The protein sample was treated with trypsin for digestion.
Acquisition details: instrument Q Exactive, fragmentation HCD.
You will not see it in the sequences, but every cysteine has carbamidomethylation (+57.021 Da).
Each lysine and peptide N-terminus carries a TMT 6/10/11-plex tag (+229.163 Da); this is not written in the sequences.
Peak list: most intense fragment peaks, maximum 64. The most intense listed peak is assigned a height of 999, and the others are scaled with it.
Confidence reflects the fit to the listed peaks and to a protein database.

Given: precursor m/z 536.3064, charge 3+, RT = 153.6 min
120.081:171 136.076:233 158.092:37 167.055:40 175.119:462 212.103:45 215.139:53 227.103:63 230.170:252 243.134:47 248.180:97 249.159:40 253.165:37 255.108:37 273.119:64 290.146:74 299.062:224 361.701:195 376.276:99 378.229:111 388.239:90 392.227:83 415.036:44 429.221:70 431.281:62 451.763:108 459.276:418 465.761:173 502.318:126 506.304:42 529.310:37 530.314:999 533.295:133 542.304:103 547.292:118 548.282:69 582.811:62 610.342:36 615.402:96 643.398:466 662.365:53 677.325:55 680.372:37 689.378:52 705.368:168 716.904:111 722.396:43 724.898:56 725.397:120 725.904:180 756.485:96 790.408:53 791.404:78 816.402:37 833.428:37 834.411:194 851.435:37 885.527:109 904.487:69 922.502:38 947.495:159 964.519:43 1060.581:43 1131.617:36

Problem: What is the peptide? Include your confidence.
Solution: GTAAILEYLRDR
ID confidence: 99%

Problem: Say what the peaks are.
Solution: imm. Y at 136.076, y1-NH3 at 158.092, y1 at 175.119, int. LE-CO at 215.139, whole tag at 230.170, int. LE at 243.134, y2-NH3 at 273.119, y2 at 290.146, y5^2+ at 361.701, b2 at 388.239, y3-NH3 at 429.221, a3 at 431.281, b3 at 459.276, a4 at 502.318, b4 at 530.314, y4-NH3 at 542.304, int. YLRD at 548.282, y10^2+ at 610.342, a5 at 615.402, b5 at 643.398, y5-NH3 at 705.368, b11^2+ at 716.904, y5 at 722.396, b6 at 756.485, y6-H2O at 833.428, y6-NH3 at 834.411, y6 at 851.435, b7 at 885.527, y7-NH3 at 947.495, y7 at 964.519, y8-NH3 at 1060.581, y9-NH3 at 1131.617

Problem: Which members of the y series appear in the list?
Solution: y1, y2, y5, y6, y7 and y10.

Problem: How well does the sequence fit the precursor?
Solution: Error in ppm: -4.2 (calculated m/z 536.3087).

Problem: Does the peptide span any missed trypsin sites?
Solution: 1 found, after R10.